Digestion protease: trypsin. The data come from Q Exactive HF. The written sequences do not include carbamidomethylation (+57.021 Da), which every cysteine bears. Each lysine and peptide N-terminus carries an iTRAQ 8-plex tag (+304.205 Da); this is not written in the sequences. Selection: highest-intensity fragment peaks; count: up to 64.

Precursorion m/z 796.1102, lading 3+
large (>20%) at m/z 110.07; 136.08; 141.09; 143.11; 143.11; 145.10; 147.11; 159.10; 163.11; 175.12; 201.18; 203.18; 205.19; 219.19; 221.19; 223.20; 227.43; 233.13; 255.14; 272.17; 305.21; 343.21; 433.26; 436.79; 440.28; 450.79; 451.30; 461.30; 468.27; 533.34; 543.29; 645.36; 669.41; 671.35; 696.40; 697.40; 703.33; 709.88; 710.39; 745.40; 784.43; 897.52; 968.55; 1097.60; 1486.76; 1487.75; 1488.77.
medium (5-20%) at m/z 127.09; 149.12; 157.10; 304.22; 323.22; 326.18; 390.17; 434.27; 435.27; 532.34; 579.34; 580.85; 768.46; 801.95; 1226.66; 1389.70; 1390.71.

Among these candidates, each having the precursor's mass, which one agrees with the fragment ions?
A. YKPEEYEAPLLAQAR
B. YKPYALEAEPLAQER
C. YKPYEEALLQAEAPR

C - YKPYEEALLQAEAPR. Matches (b and y ions) = 8 for A, 7 for B and 18 for C.

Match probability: 0.99
Peak assignments: {"y1": 175.12, "y2": 272.17, "y3": 343.21, "y5": 543.29, "y6": 671.35, "y7": 784.43, "y8": 897.52, "y9": 968.55, "y10": 1097.60, "y11": 1226.66, "y12": 1389.70, "y13": 1486.76, "b1": 468.27, "b2²⁺": 450.79, "b4²⁺": 580.85, "b6²⁺": 709.88, "b7²⁺": 745.40, "b8²⁺": 801.95, "y2-NH3": 255.14, "y3-NH3": 326.18, "a1": 440.28, "internal-PYE": 390.17, "internal-PYEEAL": 703.33, "imm Y": 136.08, "y12+i": 1390.71}